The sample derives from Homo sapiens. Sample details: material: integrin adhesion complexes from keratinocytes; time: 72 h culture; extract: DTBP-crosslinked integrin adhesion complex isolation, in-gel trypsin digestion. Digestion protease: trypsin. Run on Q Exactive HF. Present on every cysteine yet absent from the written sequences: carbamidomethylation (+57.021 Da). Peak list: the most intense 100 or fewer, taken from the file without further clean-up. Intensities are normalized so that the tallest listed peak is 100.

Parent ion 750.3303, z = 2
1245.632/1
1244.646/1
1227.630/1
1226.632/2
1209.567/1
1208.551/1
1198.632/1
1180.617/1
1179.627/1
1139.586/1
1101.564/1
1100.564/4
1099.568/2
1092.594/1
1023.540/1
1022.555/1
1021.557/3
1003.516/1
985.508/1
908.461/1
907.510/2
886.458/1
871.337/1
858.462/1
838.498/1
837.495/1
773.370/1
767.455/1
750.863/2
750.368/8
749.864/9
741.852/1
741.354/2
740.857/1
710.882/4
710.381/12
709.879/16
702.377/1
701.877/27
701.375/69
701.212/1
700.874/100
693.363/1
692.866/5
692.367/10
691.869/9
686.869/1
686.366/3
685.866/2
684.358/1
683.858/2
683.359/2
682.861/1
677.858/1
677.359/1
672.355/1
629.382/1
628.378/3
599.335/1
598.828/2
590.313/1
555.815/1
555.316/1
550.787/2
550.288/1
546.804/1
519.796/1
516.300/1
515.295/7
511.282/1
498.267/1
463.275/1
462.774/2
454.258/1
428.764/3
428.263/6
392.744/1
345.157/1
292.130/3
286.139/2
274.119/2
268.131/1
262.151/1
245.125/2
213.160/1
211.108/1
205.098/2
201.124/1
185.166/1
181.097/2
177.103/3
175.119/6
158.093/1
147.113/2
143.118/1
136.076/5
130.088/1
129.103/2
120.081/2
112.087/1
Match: YQDNACEMELVK
Match confidence: 60%
Next best: none of these - 40%
Ions assigned: y1 (147.113), y10 (1208.551), b2 (292.130), y1-H2O (129.103), y1-NH3 (130.088), b2-H2O (274.119), immonium Y (136.076)